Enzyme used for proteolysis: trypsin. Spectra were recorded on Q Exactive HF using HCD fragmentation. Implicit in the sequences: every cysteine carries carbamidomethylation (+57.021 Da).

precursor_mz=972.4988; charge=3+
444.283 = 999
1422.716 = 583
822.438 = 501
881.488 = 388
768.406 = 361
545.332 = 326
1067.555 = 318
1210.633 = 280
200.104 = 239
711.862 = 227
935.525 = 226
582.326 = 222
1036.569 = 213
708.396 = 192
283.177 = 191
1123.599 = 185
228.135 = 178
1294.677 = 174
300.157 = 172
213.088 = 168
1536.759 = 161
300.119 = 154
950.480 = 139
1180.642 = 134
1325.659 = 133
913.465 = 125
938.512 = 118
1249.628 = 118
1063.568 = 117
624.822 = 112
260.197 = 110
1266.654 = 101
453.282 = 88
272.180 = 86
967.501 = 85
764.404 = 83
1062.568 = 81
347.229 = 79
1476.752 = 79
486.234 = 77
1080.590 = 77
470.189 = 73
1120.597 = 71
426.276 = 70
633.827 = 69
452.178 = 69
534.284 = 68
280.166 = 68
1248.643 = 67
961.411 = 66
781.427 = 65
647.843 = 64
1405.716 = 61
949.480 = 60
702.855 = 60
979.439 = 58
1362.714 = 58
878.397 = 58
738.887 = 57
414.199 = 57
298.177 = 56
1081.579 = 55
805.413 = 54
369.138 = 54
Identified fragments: 260.197 [y2] | 347.229 [y3] | 444.283 [y4] | 545.332 [y5] | 708.396 [y6] | 822.438 [y7] | 935.525 [y8] | 1036.569 [y9] | 1123.599 [y10] | 1210.633 [y11] | 1325.659 [y12] | 1422.716 [y13] | 711.862 [y13++] | 1536.759 [y14] | 200.104 [b2] | 781.427 [b8] | 967.501 [b9] | 1080.590 [b10] | 1266.654 [b12] | 633.827 [b12++] | 426.276 [y4-H2O] | 805.413 [y7-NH3] | 702.855 [y13-H2O++] | 764.404 [b8-NH3] | 949.480 [b9-H2O] | 950.480 [b9-NH3] | 1062.568 [b10-H2O] | 1063.568 [b10-NH3] | 1248.643 [b12-H2O] | 1249.628 [b12-NH3] | 624.822 [b12-H2O++] | 1362.714 [b13-NH3] | 1476.752 [b14-NH3] | 738.887 [b14-NH3++] | 213.088 [PD internal] | 228.135 [IN internal] | 280.166 [PSL-H2O internal] | 283.177 [PGK internal] | 298.177 [PSL internal] | 300.119 [PDS internal] | 300.157 [GLE internal] | 414.199 [GEIN internal] | 453.282 [PGKGL internal] | 486.234 [GLEW internal] | 582.326 [PGKGLE internal]
Call: QAPGKGLEWIGEINPDSSTINYTPSLK (almost certain)
Modified residues: none | Elemental formula: C130H203N33O43 | Theoretical neutral mass: 2914.4713 Da | Precursor mass error: +1.1 ppm | Matched intensity: 76% | Backbone bonds with an ion: 18 of 26 | Precursor neutral mass: 2914.475 Da | Order taken from the database: Q1-A2, P3-E8, G11-E12, L26-K27